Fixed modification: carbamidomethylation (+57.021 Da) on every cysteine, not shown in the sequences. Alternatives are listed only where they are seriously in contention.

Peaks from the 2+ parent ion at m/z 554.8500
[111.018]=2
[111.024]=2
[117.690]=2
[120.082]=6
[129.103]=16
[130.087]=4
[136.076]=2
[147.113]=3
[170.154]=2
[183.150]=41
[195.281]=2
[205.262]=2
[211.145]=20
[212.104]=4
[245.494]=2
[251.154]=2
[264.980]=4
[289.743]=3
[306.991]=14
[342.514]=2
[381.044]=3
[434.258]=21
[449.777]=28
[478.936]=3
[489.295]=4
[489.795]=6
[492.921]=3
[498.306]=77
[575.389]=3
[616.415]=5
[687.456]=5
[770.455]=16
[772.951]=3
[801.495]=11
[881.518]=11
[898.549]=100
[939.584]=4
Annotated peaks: 129.10 = y1-H2O, 130.09 = y1-NH3, 147.11 = y1, 183.15 = a2, 211.15 = b2, 212.10 = PN internal, 449.78 = y8²⁺, 489.30 = y9-H2O²⁺, 489.80 = y9-NH3²⁺, 498.31 = y9²⁺, 616.42 = y5, 687.46 = y6, 801.50 = y7, 881.52 = y8-NH3, 898.55 = y8
Peptide call: LPPNALRISK (highly likely, 90%)
Mods: none
Formula: C50H89N15O13
Calculated monoisotopic mass: 1107.6764 Da
Matched intensity: 76%
Observed mass: 1107.685 Da
Order not fixed by the main ion series: L6-S9

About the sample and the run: The biological material was derived from Homo sapiens. Digestion of the proteins employed trypsin. Fragmentation | HCD.